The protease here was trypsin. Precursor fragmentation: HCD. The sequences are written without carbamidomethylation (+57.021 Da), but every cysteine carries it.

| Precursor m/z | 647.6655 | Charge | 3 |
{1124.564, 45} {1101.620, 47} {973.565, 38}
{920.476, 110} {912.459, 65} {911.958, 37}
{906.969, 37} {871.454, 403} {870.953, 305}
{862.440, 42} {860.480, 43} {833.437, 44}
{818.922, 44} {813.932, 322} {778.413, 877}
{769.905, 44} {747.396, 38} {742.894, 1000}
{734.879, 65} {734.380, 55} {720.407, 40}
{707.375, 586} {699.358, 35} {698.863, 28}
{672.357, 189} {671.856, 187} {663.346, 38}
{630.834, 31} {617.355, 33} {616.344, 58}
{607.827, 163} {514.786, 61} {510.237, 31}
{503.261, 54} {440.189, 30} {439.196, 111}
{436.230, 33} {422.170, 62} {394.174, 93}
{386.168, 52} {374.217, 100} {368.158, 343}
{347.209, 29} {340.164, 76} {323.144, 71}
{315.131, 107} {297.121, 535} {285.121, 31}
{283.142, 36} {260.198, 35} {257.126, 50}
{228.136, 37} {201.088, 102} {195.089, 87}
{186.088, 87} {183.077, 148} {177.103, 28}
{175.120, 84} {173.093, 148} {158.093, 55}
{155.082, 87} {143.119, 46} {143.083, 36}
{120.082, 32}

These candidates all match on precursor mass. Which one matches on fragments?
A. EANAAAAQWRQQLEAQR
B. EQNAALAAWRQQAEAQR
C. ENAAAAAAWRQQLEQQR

It's A: EANAAAAQWRQQLEAQR. Matched b and y ions by option: 15 for A, 3 for B and 8 for C.

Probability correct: 99%
Peaks accounted for:
| m/z | ion |
|---|---|
| 175.120 | y1 |
| 374.217 | y3 |
| 503.261 | y4 |
| 616.344 | y5 |
| 514.786 | y8++ |
| 607.827 | y9++ |
| 671.856 | y10++ |
| 707.375 | y11++ |
| 742.894 | y12++ |
| 778.413 | y13++ |
| 813.932 | y14++ |
| 870.953 | y15++ |
| 201.088 | b2 |
| 315.131 | b3 |
| 386.168 | b4 |
| 158.093 | y1-NH3 |
| 663.346 | y10-NH3++ |
| 698.863 | y11-NH3++ |
| 734.380 | y12-NH3++ |
| 769.905 | y13-NH3++ |
| 862.440 | y15-NH3++ |
| 183.077 | b2-H2O |
| 297.121 | b3-H2O |
| 368.158 | b4-H2O |
| 439.196 | b5-H2O |
| 510.237 | b6-H2O |
| 173.093 | a2 |
| 143.083 | AA internal |
| 186.088 | AN internal |
| 257.126 | QQ internal |
| 672.357 | y10++ iso1 |
| 734.879 | y12-NH3++ iso1 |
| 871.454 | y15++ iso1 |
Likely also present: GLGFSSEQQLTK (2+, m/z 647.84): b3 228.136, y7 833.437, y8 920.476, y10 1124.564